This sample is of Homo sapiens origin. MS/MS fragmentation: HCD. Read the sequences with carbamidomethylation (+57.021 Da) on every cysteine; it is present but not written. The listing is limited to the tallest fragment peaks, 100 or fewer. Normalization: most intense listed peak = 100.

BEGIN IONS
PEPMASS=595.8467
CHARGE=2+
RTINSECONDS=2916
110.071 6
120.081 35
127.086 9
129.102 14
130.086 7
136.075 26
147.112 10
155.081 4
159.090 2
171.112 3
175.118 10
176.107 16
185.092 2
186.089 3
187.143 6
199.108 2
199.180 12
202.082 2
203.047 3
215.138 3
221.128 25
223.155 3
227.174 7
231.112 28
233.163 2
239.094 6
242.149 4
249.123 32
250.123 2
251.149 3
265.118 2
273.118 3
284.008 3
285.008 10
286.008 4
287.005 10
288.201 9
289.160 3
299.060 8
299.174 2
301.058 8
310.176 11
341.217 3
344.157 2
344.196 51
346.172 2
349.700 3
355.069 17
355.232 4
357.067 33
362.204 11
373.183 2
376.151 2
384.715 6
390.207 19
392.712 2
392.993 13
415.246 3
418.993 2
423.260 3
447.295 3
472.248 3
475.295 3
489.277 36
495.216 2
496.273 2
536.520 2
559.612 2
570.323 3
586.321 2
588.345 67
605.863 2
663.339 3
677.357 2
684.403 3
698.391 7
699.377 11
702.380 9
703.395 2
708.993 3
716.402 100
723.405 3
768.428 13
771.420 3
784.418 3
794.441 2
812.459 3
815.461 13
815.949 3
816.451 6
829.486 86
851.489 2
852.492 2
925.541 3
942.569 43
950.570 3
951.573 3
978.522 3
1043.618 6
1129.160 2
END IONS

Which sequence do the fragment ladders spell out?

The 2+ precursor ion, m/z 595.8467, has neutral mass 1189.679 Da.

y ions: C-terminus first, starting mass water plus a proton (19.018):
y1 175.118: +156.100 = R
y2 289.160: +114.042 = N
y3 390.207: +101.047 = T
y4 489.277: +99.070 = V
y5 588.345: +99.068 = V
y6 716.402: +128.057 = Q
y7 829.486: +113.084 = L/I
y8 942.569: +113.083 = L/I
y9 1043.618: +101.049 = T
The whole peptide (MH+) lies 147.07 above the last y ion, matching F

With a proton (1.007) as the starting point, the b ladder from the N-terminus reads:
b2 249.123: +248.116 = possibly F + T
b3 362.204: +113.081 = L/I
b4 475.295: +113.091 = L/I

The matched peptide is FTILQVVTNR, calculated mass 1189.682 Da. The masses do not tell L from I, so that choice is not read from the ladders.

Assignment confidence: 99%
Matched peaks: 175.118 -> y1, 289.160 -> y2, 390.207 -> y3, 489.277 -> y4, 588.345 -> y5, 716.402 -> y6, 829.486 -> y7, 415.246 -> y7^2+, 942.569 -> y8, 1043.618 -> y9, 249.123 -> b2, 362.204 -> b3, 475.295 -> b4, 373.183 -> y3-NH3, 472.248 -> y4-NH3, 698.391 -> y6-H2O, 699.377 -> y6-NH3, 349.700 -> y6-H2O^2+, 812.459 -> y7-NH3, 925.541 -> y8-NH3, 231.112 -> b2-H2O, 344.196 -> b3-H2O, 586.321 -> b5-NH3, 684.403 -> b6-H2O, 221.128 -> a2, 447.295 -> a4, 187.143 -> int. TI-CO, 199.180 -> int. IL-CO, 215.138 -> int. TI, 227.174 -> int. IL, 242.149 -> int. LQ, 341.217 -> int. LQV, 355.232 -> int. ILQ, 120.081 -> Imm-F